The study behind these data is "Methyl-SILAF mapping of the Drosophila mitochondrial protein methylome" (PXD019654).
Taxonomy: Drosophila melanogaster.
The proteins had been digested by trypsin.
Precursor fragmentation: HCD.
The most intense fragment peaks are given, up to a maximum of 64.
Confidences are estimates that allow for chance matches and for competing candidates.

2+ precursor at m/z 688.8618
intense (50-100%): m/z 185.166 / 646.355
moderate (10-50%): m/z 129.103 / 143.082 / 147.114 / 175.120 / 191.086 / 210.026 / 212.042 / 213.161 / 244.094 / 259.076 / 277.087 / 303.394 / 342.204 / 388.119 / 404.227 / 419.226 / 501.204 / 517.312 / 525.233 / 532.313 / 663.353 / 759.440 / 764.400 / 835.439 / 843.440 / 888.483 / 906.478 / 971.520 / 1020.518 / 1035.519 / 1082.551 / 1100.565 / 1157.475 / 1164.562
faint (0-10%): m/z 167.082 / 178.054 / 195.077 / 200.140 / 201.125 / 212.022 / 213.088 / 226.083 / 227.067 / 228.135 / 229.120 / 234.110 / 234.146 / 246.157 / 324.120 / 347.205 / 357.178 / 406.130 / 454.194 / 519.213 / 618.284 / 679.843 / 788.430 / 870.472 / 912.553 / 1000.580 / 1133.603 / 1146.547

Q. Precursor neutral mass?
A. 1375.709 Da, obtained as 2 × (m/z − 1.00728).

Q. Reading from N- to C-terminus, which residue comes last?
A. Arginine [R].

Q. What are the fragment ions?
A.
175.120 → y1
246.157 → y2
347.205 → y3
404.227 → y4
517.312 → y5
646.355 → y6
759.440 → y7
888.483 → y8
1035.519 → y9
1164.562 → y10
213.161 → b2
342.204 → b3
618.284 → b5
870.472 → y8-H2O
971.520 → y9-CH4SO
1100.565 → y10-CH4SO
1146.547 → y10-H2O
185.166 → a2
201.125 → internal VE-CO
229.120 → internal VE
259.076 → internal EM(+15.99)-H2O
277.087 → internal EM(+15.99)
388.119 → internal EM(+15.99)E-H2O
406.130 → internal EM(+15.99)E
519.213 → internal EM(+15.99)EL

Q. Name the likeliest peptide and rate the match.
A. IVEM(+15.99)ELELGTAR [99%]

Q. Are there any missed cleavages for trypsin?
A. The peptide contains none.

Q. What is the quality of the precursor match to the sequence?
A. A theoretical m/z of 688.8581 puts the error at +5.3 ppm.

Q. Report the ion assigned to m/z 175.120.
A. Identity of m/z 175.120: y1 - the last residue (R), charge 1+.

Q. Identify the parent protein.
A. Probable cytochrome P450 12a5, mitochondrial (Cyp12a5, Q9VE01), residues 487 to 498 (shared; other genes: 1).